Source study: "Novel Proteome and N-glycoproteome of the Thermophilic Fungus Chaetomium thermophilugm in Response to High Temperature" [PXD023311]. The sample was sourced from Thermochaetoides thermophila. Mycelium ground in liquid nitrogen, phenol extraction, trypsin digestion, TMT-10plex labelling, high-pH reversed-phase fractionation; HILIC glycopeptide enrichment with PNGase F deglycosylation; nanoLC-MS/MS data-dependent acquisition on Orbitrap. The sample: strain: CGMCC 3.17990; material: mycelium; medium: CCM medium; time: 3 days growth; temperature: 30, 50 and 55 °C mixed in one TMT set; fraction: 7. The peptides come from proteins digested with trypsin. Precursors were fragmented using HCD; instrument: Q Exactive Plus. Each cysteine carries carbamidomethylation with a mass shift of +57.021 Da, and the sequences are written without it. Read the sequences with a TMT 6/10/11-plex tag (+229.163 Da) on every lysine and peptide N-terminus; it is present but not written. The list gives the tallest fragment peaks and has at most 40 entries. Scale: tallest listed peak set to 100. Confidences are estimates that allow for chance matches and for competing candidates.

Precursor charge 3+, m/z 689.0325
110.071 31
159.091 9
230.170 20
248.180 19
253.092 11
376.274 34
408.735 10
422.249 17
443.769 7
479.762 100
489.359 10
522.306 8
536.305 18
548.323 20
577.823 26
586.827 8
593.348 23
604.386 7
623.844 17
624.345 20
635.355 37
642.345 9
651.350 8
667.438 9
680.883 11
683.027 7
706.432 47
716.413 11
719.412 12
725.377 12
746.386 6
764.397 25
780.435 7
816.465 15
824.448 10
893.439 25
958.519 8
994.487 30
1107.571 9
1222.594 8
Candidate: YVTIHDLTEESGDK
Probability correct: 99%
Close rivals: none
Calculated mass: 2064.0781 Da | Precursor mass error: -1.2 ppm | Bonds covered: 10 of 13 | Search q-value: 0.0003 | Source protein: proteasome endopeptidase complex (CTHT_0054640, G0SBS7) | Organism: Chaetomium thermophilum | Residues the ladder does not order: Y1-T3, G12-D13
Annotation: 110.071 (imm H); 230.170 (tag ion); 253.092 (internal HD); 376.274 (y1); 422.249 (b5 2+); 479.762 (b6 2+); 536.305 (b7 2+); 548.323 (y3); 577.823 (b8-H2O 2+); 586.827 (b8 2+); 593.348 (b3); 635.355 (y4); 642.345 (b9-H2O 2+); 651.350 (b9 2+); 683.027 (precursor-H2O 3+); 706.432 (b4); 746.386 (y5-H2O); 764.397 (y5); 893.439 (y6); 958.519 (b6); 994.487 (y7); 1107.571 (y8); 1222.594 (y9)